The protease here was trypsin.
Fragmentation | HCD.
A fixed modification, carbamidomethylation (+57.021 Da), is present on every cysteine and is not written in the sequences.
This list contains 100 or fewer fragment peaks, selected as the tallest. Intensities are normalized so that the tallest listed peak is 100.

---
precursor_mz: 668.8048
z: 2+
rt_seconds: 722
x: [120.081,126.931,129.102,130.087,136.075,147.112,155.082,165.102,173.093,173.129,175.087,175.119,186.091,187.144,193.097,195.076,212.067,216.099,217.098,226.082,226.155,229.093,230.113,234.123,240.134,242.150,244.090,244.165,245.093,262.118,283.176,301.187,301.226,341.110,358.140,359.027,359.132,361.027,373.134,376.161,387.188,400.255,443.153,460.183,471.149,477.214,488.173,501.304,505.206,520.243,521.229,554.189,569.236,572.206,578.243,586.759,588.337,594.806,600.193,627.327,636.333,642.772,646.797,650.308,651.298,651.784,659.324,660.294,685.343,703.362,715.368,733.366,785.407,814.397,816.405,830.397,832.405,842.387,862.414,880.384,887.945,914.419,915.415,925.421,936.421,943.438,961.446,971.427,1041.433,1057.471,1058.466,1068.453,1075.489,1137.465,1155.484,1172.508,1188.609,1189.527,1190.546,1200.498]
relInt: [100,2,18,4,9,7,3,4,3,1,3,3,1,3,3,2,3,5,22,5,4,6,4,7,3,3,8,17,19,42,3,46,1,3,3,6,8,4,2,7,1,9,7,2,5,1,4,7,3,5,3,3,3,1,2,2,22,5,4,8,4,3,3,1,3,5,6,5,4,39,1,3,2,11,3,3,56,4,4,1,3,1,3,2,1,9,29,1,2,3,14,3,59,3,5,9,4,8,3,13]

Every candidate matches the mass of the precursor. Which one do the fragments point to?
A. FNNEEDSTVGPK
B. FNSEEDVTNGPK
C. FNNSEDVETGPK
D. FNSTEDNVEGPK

A
b and y ions matched: 14 for A, 6 for B, 8 for C and 6 for D.

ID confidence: 99%
Annotation: {"120.08": "Imm-F", "1075.49": "y10", "832.41": "y8", "301.19": "y3", "262.12": "b2", "703.36": "y7", "961.45": "y9", "588.34": "y6", "245.09": "b2-NH3", "129.10": "y1-H2O", "244.17": "y2", "1058.47": "y10-NH3", "814.40": "y8-H2O", "400.26": "y4", "943.44": "y9-H2O", "359.13": "b3-NH3", "1189.53": "y11", "244.09": "int NE", "376.16": "b3", "501.30": "y5", "147.11": "y1", "234.12": "a2", "229.09": "int NN", "660.29": "precursor-NH3^2", "226.08": "int NE-H2O", "216.10": "int NE-CO", "226.16": "y2-H2O", "130.09": "y1-NH3", "488.17": "b4-NH3", "1057.47": "y10-H2O", "505.21": "b4", "283.18": "y3-H2O", "155.08": "int GP", "586.76": "y11-NH3^2", "373.13": "int NEE"}